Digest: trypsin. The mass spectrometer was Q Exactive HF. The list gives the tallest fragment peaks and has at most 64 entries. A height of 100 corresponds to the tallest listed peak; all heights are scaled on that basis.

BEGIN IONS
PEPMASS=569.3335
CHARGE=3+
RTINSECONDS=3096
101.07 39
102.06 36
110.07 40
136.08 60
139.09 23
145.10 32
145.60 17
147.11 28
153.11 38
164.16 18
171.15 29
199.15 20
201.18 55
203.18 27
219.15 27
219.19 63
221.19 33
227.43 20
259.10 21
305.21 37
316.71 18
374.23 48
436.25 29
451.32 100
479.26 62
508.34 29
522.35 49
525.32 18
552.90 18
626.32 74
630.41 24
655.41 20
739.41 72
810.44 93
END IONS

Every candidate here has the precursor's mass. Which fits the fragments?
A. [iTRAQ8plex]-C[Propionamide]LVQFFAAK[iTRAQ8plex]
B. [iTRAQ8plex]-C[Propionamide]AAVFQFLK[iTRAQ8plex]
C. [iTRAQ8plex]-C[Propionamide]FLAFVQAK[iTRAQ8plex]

Answer: C
b and y ions that find a matching peak: 3 for A, 2 for B and 6 for C.

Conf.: fairly high, 90%
What each peak is: 101.07 = imm Q | 305.21 = whole tag | 451.32 = y1+ | 479.26 = b1+ | 522.35 = y2+ | 626.32 = b2+ | 739.41 = b3+ | 810.44 = b4+